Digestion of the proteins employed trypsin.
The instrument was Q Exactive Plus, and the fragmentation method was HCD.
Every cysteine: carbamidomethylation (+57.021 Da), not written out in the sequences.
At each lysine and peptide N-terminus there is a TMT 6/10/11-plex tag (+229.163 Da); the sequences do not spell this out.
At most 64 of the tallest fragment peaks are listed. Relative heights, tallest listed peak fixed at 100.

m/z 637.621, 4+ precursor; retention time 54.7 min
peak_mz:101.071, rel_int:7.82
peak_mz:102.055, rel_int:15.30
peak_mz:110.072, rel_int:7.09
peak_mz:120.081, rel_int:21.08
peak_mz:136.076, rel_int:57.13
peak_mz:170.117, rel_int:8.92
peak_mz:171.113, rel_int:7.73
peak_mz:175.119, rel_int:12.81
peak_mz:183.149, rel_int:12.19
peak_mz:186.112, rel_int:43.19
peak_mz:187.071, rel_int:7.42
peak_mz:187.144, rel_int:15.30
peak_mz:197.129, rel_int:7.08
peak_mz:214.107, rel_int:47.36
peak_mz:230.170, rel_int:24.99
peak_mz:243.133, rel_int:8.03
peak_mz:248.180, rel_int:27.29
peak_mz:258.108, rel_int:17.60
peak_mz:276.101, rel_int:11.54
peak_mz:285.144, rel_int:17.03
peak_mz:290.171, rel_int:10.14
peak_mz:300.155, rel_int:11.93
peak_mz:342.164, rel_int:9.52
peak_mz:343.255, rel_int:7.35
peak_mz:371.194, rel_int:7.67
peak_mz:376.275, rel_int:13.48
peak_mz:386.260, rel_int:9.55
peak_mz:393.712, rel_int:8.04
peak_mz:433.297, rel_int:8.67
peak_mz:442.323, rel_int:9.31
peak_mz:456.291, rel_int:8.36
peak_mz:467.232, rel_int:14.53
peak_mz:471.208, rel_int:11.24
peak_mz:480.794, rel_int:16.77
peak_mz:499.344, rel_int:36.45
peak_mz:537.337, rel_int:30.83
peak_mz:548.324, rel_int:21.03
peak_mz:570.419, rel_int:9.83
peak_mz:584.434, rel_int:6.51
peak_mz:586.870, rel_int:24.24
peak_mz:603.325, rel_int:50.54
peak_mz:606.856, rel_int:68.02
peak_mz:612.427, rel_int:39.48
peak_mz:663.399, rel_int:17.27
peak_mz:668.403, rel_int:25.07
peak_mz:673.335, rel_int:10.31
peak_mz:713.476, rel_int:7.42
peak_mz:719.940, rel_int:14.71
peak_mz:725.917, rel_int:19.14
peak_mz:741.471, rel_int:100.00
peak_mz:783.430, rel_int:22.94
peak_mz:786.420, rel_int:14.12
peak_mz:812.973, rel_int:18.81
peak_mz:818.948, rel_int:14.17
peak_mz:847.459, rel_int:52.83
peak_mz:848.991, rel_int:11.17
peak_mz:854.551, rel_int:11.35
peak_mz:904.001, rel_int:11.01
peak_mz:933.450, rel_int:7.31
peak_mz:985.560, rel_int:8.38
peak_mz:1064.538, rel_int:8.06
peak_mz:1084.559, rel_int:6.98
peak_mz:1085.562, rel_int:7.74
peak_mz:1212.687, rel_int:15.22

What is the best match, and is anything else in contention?
IVGLELGADDYVIKPFSPR
How sure: confident

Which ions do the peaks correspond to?
ion	m/z
E immonium	102.06
F immonium	120.08
Y immonium	136.08
GL internal	171.11
y1	175.12
AD internal	187.07
whole tag	230.17
LE internal	243.13
GLE internal	300.16
b1	343.26
ELGA internal	371.19
b2	442.32
y6++	480.79
b3	499.34
y7++	537.34
VIK internal	570.42
a4	584.43
y8++	586.87
y5	603.33
b4	612.43
y9++	668.40
a5	713.48
y10++	725.92
b5	741.47
y11++	783.43
y12++	818.95
y13++	847.46
b6	854.55
y14++	904.00

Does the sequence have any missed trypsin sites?
No missed cleavages.

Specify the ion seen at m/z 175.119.
m/z 175.119 is assigned as y1, that is, the last residue (R), charge 1+.

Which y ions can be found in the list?
y1, y5, y6, y7, y8, y9, y10, y11, y12, y13 and y14.